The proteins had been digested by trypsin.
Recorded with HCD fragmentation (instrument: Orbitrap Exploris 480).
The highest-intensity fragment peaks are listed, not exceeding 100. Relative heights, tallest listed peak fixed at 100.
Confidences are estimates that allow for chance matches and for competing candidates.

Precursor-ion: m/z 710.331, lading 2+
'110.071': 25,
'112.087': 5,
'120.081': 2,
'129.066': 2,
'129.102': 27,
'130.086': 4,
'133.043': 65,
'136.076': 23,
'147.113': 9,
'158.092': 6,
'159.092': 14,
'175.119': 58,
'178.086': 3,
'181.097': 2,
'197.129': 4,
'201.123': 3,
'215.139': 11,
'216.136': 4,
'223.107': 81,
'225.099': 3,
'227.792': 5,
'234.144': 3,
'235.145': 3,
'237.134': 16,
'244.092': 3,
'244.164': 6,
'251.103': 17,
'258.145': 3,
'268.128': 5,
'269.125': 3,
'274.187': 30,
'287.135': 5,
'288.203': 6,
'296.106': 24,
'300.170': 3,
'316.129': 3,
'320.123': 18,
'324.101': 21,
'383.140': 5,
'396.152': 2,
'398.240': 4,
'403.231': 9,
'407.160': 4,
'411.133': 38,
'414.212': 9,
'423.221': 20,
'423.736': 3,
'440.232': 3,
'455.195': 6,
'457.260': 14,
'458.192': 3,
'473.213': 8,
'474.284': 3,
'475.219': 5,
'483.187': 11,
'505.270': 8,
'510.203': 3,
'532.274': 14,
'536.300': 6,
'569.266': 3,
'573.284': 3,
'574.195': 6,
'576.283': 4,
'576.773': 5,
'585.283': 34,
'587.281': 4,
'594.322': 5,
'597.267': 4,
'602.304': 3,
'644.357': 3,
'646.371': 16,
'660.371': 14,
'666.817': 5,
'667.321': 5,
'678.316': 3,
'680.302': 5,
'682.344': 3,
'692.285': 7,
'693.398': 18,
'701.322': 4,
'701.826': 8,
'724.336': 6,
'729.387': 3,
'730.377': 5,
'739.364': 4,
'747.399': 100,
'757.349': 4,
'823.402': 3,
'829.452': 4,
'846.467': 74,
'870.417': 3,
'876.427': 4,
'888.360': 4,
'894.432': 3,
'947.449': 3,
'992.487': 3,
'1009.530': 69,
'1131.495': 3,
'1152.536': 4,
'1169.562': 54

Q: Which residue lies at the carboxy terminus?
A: R, arginine.

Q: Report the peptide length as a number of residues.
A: Residue count: 11.

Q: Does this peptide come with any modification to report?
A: Yes - carbamidomethylation on C3.

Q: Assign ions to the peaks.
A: 175.119 = y1 +R, 274.187 = y2 +V, 403.231 = y3 +E, 532.274 = y4 +E, 660.371 = y5 +K, 747.399 = y6 +S, 846.467 = y7 +V, 423.736 = y7(2+), 1009.530 = y8 +Y, 505.270 = y8(2+), 1169.562 = y9 +C[Carbamidomethyl], 585.283 = y9(2+), 666.817 = y10(2+) +Y, 251.103 = b2 +SY, 411.133 = b3 +C[Carbamidomethyl], 574.195 = b4 +Y, 158.092 = y1-17, 729.387 = y6-18, 730.377 = y6-17, 1152.536 = y9-17, 576.283 = y9-18(2+), 576.773 = y9-17(2+), 223.107 = a2, 383.140 = a3, 701.322 = parent-18(2+), 216.136 = int(SK), 258.145 = int(KE), 296.106 = int(YC[Carbamidomethyl]-28), 324.101 = int(YC[Carbamidomethyl]), 510.203 = int(C[Carbamidomethyl]YVS), 112.087 = immonium R-17, 133.043 = immonium C(cam), 136.076 = immonium Y, 667.321 = y10(2+) iso1

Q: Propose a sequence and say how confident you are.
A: SYC[Carbamidomethyl]YVSKEEVR
P(correct): 99%

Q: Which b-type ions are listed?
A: b2, b3 and b4.